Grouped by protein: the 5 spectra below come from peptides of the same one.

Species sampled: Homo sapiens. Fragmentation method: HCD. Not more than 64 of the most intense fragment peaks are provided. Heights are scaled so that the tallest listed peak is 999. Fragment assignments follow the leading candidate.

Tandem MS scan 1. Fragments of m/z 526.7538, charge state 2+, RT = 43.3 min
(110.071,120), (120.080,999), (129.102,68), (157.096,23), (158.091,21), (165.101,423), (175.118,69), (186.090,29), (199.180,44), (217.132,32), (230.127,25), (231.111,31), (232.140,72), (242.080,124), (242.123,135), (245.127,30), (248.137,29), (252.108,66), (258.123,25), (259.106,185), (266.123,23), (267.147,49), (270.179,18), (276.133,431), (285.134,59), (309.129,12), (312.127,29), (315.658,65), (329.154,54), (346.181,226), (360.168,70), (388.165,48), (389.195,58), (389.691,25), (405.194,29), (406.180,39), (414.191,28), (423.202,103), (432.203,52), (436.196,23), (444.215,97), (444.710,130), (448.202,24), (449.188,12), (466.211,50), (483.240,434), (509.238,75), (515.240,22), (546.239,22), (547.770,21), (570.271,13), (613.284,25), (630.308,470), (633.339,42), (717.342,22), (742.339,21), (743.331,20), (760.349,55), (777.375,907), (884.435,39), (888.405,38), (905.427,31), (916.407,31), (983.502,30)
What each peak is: y(1) at 175.118 | y(2) at 232.140 | y(3) at 346.181 | y(4) at 483.240 | y(4)(2+) at 242.123 | y(5) at 630.308 | y(5)(2+) at 315.658 | y(6) at 777.375 | y(6)(2+) at 389.195 | y(7) at 905.427 | b(2) at 276.133 | b(3) at 423.202 | b(4) at 570.271 | y(1)-17 at 158.091 | y(3)-17 at 329.154 | y(4)-17 at 466.211 | y(5)-17 at 613.284 | y(6)-17 at 760.349 | y(7)-17 at 888.405 | y(7)-17(2+) at 444.710 | b(2)-18 at 258.123 | b(2)-17 at 259.106 | b(3)-18 at 405.194 | a(2) at 248.137 | int. HN at 252.108 | int. FH at 285.134 | int. HNG at 309.129 | int. FFH at 432.203 | int. FFHN at 546.239 | H immonium at 110.071 | F immonium at 120.080
Match: FQFFHNGR
How sure: 0.99
Other possibilities: none

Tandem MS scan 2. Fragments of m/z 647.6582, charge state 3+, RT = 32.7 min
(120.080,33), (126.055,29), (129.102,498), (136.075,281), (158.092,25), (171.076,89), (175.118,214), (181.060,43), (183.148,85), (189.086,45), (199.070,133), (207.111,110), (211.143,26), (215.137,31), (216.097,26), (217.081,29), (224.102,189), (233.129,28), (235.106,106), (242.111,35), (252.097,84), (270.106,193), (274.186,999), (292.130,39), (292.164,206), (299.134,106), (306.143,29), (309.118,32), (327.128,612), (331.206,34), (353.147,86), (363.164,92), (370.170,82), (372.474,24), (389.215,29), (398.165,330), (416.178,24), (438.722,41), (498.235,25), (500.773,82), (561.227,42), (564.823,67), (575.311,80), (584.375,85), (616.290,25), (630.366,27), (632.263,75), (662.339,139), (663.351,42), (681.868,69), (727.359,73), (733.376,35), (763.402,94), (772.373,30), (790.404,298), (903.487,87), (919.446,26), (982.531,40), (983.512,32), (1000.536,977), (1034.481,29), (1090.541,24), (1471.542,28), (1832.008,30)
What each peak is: y(1) at 175.118 | y(2) at 274.186 | y(3) at 389.215 | y(5) at 575.311 | y(6) at 662.339 | y(7) at 733.376 | y(8) at 790.404 | y(9) at 903.487 | y(10) at 1000.536 | y(10)(2+) at 500.773 | y(11)(2+) at 564.823 | y(13)(2+) at 681.868 | y(14)(2+) at 763.402 | b(2) at 217.081 | b(5) at 416.178 | b(15)(2+) at 727.359 | y(1)-17 at 158.092 | y(10)-18 at 982.531 | y(10)-17 at 983.512 | b(2)-18 at 199.070 | b(3)-18 at 270.106 | b(4)-18 at 327.128 | b(5)-18 at 398.165 | b(6)-18 at 561.227 | b(7)-18 at 632.263 | a(2) at 189.086 | int. PI-28 at 183.148 | int. AY-28 at 207.111 | int. PI at 211.143 | int. SAG at 216.097 | int. AY at 235.106 | int. GAY at 292.130 | int. YK at 292.164 | int. AYA at 306.143 | int. AGAY at 363.164 | Y immonium at 136.075
Match: ESAGAYAYKPIGASSVDVR
How sure: 0.99
Other possibilities: none

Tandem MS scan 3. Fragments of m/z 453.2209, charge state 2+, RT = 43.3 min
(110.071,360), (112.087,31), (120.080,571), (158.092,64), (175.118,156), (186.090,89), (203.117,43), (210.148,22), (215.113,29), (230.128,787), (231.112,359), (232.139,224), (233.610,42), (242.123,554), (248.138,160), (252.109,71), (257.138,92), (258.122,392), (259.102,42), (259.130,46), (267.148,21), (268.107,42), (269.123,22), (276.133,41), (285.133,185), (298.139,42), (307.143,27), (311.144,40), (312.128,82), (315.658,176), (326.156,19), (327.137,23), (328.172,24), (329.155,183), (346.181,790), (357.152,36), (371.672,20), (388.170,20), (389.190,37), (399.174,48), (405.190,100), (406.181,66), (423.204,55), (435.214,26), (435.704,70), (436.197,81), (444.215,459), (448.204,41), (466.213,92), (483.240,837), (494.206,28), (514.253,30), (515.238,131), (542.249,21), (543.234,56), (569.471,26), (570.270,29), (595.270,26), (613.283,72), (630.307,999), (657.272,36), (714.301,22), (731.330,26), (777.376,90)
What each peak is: y(1) at 175.118 | y(2) at 232.139 | y(3) at 346.181 | y(4) at 483.240 | y(4)(2+) at 242.123 | y(5) at 630.307 | y(5)(2+) at 315.658 | y(6) at 777.376 | y(6)(2+) at 389.190 | b(2) at 276.133 | b(3) at 423.204 | y(1)-17 at 158.092 | y(2)-17 at 215.113 | y(3)-18 at 328.172 | y(3)-17 at 329.155 | y(4)-17 at 466.213 | y(4)-17(2+) at 233.610 | y(5)-17 at 613.283 | y(5)-17(2+) at 307.143 | b(2)-18 at 258.122 | b(3)-18 at 405.190 | b(4)-18 at 542.249 | b(4)-17 at 543.234 | b(5)-17 at 657.272 | b(6)-17 at 714.301 | a(2) at 248.138 | precursor-18(2+) at 444.215 | int. HN at 252.109 | int. FH-28 at 257.138 | int. FH at 285.133 | int. FHN at 399.174 | H immonium at 110.071 | R-17 immonium at 112.087 | F immonium at 120.080
Match: QFFHNGR
How sure: 0.99
Other possibilities: none

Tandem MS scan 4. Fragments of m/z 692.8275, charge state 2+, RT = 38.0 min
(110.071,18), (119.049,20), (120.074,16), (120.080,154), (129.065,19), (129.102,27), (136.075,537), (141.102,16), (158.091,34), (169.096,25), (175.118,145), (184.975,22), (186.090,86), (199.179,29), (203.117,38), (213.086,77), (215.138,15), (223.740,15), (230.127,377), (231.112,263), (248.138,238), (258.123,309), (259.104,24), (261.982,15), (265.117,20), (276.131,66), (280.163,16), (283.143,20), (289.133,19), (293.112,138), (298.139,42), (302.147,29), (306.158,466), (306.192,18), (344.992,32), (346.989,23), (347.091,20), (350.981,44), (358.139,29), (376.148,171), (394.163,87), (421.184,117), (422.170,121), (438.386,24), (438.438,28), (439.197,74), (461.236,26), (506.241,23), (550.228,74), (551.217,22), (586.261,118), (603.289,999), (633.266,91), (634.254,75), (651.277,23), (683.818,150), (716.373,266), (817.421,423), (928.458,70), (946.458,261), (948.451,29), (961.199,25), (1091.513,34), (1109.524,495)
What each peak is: y(1) at 175.118 | y(2) at 306.158 | y(4) at 506.241 | y(5) at 603.289 | y(5)(2+) at 302.147 | y(6) at 716.373 | y(7) at 817.421 | y(8) at 946.458 | y(9) at 1109.524 | b(2) at 276.131 | b(3) at 439.197 | y(1)-17 at 158.091 | y(2)-17 at 289.133 | y(5)-17 at 586.261 | y(8)-18 at 928.458 | y(9)-18 at 1091.513 | b(2)-18 at 258.123 | b(2)-17 at 259.104 | b(3)-18 at 421.184 | b(3)-17 at 422.170 | b(4)-18 at 550.228 | b(4)-17 at 551.217 | b(5)-18 at 651.277 | a(2) at 248.138 | precursor-18(2+) at 683.818 | int. PA-28 at 141.102 | int. PA at 169.096 | int. TL at 215.138 | int. YE-28 at 265.117 | int. YE at 293.112 | int. PAE at 298.139 | F immonium at 120.080 | Y immonium at 136.075
Match: QFYETLPAEMR
How sure: 0.99
Other possibilities: none

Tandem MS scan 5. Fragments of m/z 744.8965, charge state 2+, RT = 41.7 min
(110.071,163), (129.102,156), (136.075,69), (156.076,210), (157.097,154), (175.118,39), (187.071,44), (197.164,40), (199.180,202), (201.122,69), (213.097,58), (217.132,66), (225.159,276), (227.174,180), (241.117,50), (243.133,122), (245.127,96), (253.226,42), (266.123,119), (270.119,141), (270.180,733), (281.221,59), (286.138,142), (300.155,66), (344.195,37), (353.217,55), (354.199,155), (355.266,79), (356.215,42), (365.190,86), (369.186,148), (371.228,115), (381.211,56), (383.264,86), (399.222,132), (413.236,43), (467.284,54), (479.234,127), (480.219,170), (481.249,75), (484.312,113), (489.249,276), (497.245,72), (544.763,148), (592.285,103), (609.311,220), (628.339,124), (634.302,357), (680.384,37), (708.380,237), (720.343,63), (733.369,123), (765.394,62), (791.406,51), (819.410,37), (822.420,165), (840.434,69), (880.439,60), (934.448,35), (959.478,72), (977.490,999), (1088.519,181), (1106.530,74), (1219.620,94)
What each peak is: y(1) at 156.076 | y(2) at 213.097 | y(3) at 270.119 | y(4) at 369.186 | y(5) at 497.245 | y(6) at 634.302 | y(7) at 733.369 | y(8) at 880.439 | y(9) at 977.490 | y(9)(2+) at 489.249 | y(10) at 1106.530 | y(11) at 1219.620 | b(2) at 157.097 | b(3) at 270.180 | b(4) at 383.264 | y(5)-17 at 480.219 | y(10)-18 at 1088.519 | y(10)-18(2+) at 544.763 | a(2) at 129.102 | a(4) at 355.266 | int. LL-28 at 199.180 | int. PF-28 at 217.132 | int. LL at 227.174 | int. LE at 243.133 | int. PF at 245.127 | int. HQ at 266.123 | int. PFV at 344.195 | int. LLE at 356.215 | int. VHQ at 365.190 | int. PFVHQ at 609.311 | int. PFVHQV at 708.380 | H immonium at 110.071
Match: GVLLEPFVHQVGGH
How sure: 0.99
Other possibilities: none

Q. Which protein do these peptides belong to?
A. Inositol hexakisphosphate kinase 2 (IP6K2, Q9UHH9).

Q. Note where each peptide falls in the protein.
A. GVLLEPFVHQVGGH (16-29), QFYETLPAEMR (50-60), FQFFHNGR (290-297), QFFHNGR (291-297), ESAGAYAYKPIGASSVDVR (362-380).

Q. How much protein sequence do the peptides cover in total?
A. 12% coverage, from 52 of 426 residues.